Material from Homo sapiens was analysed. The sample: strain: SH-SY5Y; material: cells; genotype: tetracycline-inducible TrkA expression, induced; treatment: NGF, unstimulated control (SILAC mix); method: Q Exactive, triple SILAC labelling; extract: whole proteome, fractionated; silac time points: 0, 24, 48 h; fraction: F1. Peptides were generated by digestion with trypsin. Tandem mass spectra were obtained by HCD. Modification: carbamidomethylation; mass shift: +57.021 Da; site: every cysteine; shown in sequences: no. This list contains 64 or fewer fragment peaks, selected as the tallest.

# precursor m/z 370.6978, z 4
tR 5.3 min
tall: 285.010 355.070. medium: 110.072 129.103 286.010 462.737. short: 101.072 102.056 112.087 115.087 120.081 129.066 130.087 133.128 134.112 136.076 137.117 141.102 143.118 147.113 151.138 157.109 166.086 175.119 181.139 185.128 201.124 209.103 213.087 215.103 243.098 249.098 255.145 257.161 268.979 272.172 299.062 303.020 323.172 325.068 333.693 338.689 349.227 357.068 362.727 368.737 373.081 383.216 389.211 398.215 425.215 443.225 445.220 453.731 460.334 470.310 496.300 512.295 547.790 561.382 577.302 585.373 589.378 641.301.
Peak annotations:
y1: 175.119
y2: 272.172
y5(2+): 333.693
y6(2+): 398.215
y7(2+): 462.737
y9(2+): 547.790
b3: 257.161
b5: 443.225
y1-H2O: 157.109
y2-NH3: 255.145
y4-NH3: 512.295
y6-H2O(2+): 389.211
y7-H2O(2+): 453.731
b3-H2O(2+): 120.081
b5-H2O: 425.215
imm(E): 102.056
imm(H): 110.072
imm(R-NH3): 112.087
First choice: KGAEGIEEHTRPR
Confidence: secure
Calculated mass: 1478.7590 Da | Mass error: +2.1 ppm | Share of listed intensity explained: 28% | Backbone bonds with an ion: 8 of 12 | Organism: Homo sapiens | Order not fixed by the main ion series: K1-A3, H9-R11